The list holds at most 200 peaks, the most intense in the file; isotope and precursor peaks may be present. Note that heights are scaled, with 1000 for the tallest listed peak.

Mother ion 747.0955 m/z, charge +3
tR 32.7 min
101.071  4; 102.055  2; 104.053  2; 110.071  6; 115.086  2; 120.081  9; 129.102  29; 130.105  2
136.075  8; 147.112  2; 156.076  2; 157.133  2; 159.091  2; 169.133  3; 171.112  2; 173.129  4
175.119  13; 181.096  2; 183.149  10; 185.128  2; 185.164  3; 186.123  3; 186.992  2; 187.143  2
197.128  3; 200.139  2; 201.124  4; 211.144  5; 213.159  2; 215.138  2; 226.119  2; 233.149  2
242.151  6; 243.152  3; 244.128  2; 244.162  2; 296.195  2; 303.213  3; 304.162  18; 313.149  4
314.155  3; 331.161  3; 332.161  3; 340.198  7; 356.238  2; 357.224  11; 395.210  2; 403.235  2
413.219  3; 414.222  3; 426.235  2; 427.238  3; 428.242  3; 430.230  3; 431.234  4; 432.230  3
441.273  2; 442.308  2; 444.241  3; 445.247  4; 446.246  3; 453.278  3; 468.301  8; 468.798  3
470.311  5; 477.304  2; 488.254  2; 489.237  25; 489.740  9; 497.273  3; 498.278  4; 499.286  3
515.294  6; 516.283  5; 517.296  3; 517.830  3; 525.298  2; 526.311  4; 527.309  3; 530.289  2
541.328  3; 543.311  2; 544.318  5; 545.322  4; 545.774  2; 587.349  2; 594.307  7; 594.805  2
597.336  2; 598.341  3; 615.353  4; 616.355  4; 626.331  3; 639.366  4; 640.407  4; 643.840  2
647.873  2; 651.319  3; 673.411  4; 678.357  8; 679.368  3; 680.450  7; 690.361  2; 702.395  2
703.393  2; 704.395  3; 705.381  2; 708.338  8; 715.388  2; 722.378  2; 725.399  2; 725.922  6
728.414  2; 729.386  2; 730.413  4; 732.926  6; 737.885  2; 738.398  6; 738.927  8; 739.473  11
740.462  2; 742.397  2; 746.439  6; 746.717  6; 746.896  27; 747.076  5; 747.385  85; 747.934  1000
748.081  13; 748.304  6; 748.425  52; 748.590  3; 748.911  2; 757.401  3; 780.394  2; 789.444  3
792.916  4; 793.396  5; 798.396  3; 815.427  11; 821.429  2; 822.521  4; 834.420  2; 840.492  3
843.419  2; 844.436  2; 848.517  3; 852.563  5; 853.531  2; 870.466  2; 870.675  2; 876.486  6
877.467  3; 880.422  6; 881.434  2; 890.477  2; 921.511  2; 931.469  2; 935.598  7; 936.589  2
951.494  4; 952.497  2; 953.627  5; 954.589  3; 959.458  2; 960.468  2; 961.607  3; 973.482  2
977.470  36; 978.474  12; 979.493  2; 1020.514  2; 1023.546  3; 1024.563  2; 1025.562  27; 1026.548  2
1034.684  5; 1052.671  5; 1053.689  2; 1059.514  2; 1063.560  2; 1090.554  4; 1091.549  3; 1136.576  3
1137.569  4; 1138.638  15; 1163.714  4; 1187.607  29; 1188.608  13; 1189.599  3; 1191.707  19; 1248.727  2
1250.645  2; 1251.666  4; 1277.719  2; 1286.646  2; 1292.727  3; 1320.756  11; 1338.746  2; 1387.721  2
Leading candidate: IGKLEVVITVPLPSDYPDRK
Chance of being right: 0.99
Modified residues: none
Monoisotopic mass: 2238.2624 Da
Precursor mass error: +1.0 ppm
Explained intensity: 14%
Bonds covered: 15 of 19
Protein: OsmC family protein (Amuc_0342, B2UMX5)
Location: 87-106
Taxon: Akkermansia muciniphila
Annotated peaks: 147.112 is y1 +K, 303.213 is y2 +R, 515.294 is y4 +PD, 678.357 is y5 +Y, 793.396 is y6 +D, 880.422 is y7 +S, 977.470 is y8 +P, 489.237 is y8++, 1090.554 is y9 +L, 545.774 is y9++, 1187.607 is y10 +P, 594.307 is y10++, 643.840 is y11++ +V, 1387.721 is y12 +T, 171.112 is b2 +IG, 541.328 is b5 +KLE, 640.407 is b6 +V, 739.473 is b7 +V, 852.563 is b8 +I, 477.304 is b9++ +T, 1052.671 is b10 +V, 129.102 is y1-H2O, 959.458 is y8-H2O, 742.397 is y13-NH3++, 935.598 is b9-H2O, 936.589 is b9-NH3, 468.301 is b9-H2O++, 517.830 is b10-H2O++, 441.273 is internal-LEVV, 102.055 is imm E, 136.075 is imm Y, 130.105 is y1-H2O 13C, 489.740 is y8++ 13C, 594.805 is y10++ 13C, 960.468 is y8-H2O 13C, 978.474 is y8 13C, 1091.549 is y9 13C, 1188.608 is y10 13C
Probably co-isolated: SIRLPIPALTEER, 2+, precursor 747.94. Ions: 175.119 is y1, 201.124 is b2, 304.162 is y2, 357.224 is b3, 470.311 is b4, 680.450 is b6, 815.427 is y7, 1025.562 is y9, 1191.707 is b11, 1320.756 is b12

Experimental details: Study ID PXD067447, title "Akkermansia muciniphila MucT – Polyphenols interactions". Origin (species): Akkermansia muciniphila ATCC BAA-835. Experimental condition: strain: MucT (ATCC BAA-835); material: cells; medium: basal medium; treatment: vehicle control; time: 21 h. The proteins underwent trypsin digestion. Mass spectrometer: Orbitrap Exploris 480. Fragmentation method: HCD.